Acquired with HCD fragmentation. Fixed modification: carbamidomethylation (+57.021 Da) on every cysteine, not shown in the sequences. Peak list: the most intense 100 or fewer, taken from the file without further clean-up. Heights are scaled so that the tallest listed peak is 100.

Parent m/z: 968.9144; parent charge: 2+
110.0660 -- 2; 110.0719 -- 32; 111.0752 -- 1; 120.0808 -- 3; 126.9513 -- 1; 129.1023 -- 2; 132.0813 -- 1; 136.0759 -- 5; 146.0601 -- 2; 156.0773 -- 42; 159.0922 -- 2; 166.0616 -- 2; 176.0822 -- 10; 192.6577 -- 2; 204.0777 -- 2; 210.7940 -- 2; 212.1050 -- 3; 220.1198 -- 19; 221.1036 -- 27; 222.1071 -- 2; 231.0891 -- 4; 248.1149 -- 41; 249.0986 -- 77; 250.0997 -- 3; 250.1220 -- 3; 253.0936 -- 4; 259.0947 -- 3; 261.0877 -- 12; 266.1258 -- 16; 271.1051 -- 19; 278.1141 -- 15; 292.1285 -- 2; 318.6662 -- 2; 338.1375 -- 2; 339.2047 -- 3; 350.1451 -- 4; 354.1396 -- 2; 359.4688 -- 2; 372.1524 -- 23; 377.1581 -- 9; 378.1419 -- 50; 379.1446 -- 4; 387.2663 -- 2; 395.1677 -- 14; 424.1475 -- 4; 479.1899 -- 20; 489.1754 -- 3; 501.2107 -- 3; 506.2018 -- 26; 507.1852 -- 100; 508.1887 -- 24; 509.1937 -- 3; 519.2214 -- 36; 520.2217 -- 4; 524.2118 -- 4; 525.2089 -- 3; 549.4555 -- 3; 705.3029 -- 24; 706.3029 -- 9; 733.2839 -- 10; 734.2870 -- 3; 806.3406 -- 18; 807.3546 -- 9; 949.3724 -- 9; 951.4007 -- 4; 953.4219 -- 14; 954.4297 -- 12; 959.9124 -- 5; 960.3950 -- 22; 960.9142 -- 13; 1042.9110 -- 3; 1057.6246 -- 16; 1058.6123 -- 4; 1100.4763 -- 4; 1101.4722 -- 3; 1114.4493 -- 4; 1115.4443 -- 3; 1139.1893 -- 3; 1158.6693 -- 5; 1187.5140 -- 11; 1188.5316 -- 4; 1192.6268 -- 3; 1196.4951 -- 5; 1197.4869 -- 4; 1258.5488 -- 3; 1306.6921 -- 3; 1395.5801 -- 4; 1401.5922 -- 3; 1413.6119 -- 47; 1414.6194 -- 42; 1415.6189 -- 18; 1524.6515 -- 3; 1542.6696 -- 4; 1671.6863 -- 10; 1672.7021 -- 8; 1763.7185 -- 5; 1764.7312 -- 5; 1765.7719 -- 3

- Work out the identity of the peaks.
  507.1852 (b4-17); 249.0986 (b2-17); 378.1419 (b3-17); 1413.6119 (y11); 1414.6194 (y11 M+1); 156.0773 (y1); 248.1149 (b2-18); 519.2214 (y4); 110.0719 (H immonium); 506.2018 (b4-18); 705.3029 (y5); 508.1887 (b4-17 M+1); 372.1524 (y3); 960.3950 (precursor-17^2+); 271.1051 (y2); 806.3406 (y6); 1415.6189 (y11 M+2); 266.1258 (b2); 395.1677 (b3); 953.4219 (y7); 954.4297 (y7 M+1); 1187.5140 (y9); 1671.6863 (y13); 733.2839 (b6-17); 706.3029 (y5 M+1); 377.1581 (b3-18); 1672.7021 (y13 M+1); 959.9124 (precursor-18^2+); 1764.7312 (b14-18 M+1); 1763.7185 (b14-18); 379.1446 (b3-17 M+1); 253.0936 (y2-18); 1100.4763 (y8); 1542.6696 (y12); 524.2118 (b4); 520.2217 (y4 M+1); 1114.4493 (b9-17); 509.1937 (b4-17 M+2); 120.0808 (F immonium); 250.0997 (b2-17 M+1); 734.2870 (b6-17 M+1); 1401.5922 (b11-17); 1101.4722 (y8 M+1); 1524.6515 (y12-18); 259.0947 (internal-EE); 1115.4443 (b9-17 M+1); 501.2107 (y4-18); 354.1396 (y3-18); 159.0922 (W immonium); 111.0752 (H immonium M+1)

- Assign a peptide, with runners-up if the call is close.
  QHEEPESFFTWFTDH (prob. 99%)

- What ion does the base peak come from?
  The peak at m/z 507.1852 belongs to b4-17, i.e. the first 4 residues (QHEE), charge 1+ after loss of ammonia.